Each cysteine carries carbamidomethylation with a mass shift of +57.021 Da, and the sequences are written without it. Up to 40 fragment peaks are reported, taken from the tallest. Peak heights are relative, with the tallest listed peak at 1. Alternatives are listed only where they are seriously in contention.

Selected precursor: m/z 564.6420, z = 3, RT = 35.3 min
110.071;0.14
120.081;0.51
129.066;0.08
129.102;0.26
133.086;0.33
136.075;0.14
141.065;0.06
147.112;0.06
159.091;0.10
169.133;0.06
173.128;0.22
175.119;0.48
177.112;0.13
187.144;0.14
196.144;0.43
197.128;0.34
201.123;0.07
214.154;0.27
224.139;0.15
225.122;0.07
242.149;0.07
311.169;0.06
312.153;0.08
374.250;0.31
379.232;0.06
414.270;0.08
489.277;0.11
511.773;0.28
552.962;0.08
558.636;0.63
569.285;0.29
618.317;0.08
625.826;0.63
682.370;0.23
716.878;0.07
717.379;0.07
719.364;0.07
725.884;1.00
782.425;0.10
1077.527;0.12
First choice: QLSLLDRFTEDAKR
Conf.: near certain
Next best: -
PTMs: none; Formula: C73H122N22O24; Theoretical neutral mass: 1690.9002 Da; Precursor mass error: +2.3 ppm; Share of listed intensity explained: 69%; Backbone bonds with an ion: 11 of 13; Protein: Alpha-1-antichymotrypsin (SERPINA3, P01011); Organism: Homo sapiens; Residues the ladder does not order: R7-F8, A12-K13
Matched peaks:
- 725.884: y12++
- 558.636: parent-H2O+++
- 625.826: y10++
- 120.081: Imm-F
- 175.119: y1
- 374.250: y3
- 569.285: y9++
- 511.773: y8++
- 214.154: a2
- 682.370: y11++
- 173.128: internal-LS-CO
- 224.139: b2-H2O
- 489.277: y4
- 782.425: y13++
- 618.317: y5
- 312.153: b3-NH3
- 201.123: internal-LS
- 717.379: y12-H2O++ isotope
- 719.364: y6
- 716.878: y12-H2O++
- 242.149: b2
- 225.122: b2-NH3
- 311.169: b3-H2O

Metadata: The origin of the sample is Homo sapiens. Recorded for this sample: material: urine; clinical group: healthy; extract: protein fraction (ultrafiltration retentate, digested); fraction: fraction 7-9; method: LC-MS/MS, Q Exactive. Fragmentation type: HCD.